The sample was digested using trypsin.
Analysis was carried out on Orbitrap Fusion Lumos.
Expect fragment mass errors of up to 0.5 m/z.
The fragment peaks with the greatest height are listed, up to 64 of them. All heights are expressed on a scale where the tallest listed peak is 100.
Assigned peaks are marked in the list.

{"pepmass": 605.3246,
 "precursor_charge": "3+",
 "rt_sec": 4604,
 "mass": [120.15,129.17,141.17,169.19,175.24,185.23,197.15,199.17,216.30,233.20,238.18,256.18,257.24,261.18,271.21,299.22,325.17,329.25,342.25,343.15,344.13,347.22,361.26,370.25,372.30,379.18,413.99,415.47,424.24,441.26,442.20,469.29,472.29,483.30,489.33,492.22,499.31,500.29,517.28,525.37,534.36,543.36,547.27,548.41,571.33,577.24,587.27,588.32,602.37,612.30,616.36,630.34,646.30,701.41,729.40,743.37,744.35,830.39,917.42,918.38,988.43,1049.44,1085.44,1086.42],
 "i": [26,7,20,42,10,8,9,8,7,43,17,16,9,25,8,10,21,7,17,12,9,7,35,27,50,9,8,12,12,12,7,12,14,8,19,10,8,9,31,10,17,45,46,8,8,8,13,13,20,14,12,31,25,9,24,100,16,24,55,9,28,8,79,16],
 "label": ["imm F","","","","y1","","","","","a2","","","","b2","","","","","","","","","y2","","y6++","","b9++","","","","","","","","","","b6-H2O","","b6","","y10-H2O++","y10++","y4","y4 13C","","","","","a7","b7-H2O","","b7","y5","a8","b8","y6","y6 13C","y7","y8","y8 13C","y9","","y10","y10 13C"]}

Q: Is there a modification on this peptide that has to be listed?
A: None to report.

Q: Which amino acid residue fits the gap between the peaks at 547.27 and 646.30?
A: The residue matching the gap of 99.03 is valine (V), residue mass 99.07.

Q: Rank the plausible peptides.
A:
1) LFAGAGIVPASSPVGEWR: secure, 99%

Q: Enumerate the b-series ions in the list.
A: b2, b6, b7, b8 and b9.